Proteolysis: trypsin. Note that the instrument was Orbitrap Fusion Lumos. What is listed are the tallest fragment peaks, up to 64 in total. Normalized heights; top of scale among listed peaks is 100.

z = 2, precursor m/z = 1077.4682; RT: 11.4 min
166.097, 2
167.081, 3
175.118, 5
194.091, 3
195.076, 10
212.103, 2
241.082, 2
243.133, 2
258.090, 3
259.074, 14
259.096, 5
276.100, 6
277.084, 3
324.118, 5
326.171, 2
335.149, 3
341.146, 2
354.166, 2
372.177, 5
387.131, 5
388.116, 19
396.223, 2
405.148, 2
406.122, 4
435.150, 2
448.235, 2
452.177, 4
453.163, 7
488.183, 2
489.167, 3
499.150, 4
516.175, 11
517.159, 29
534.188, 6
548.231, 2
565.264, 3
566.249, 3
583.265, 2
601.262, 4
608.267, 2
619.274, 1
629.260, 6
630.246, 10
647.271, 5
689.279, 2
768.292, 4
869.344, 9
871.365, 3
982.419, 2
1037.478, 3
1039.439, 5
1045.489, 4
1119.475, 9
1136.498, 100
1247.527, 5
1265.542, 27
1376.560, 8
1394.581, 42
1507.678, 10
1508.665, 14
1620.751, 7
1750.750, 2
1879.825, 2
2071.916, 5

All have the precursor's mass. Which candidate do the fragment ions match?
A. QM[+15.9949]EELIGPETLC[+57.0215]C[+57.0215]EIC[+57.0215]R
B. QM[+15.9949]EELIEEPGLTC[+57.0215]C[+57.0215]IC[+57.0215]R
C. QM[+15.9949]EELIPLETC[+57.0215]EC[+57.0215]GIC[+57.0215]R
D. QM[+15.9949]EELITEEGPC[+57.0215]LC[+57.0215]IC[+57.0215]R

B. For the b and y ions, the match counts are 10 for A, 17 for B, 10 for C and 12 for D.

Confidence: 99%
Explained peaks:
ion	m/z
y1	175.118
y2	335.149
y3	448.235
y4	608.267
y5	768.292
y6	869.344
y7	982.419
y8	1039.439
y9	1136.498
y10	1265.542
y11	1394.581
y12	1507.678
y13	1620.751
b2	276.100
b3	405.148
b4	534.188
b5	647.271
y9-NH3	1119.475
y10-H2O	1247.527
y11-H2O	1376.560
y11-NH3++	689.279
b2-CH4SO	212.103
b2-H2O	258.090
b2-NH3	259.074
b3-CH4SO	341.146
b3-H2O	387.131
b3-NH3	388.116
b4-H2O	516.175
b4-NH3	517.159
b5-H2O	629.260
b5-NH3	630.246
a5	619.274
internal EL	243.133
internal M[+15.9949]E	277.084
internal EEL-H2O	354.166
internal EEL	372.177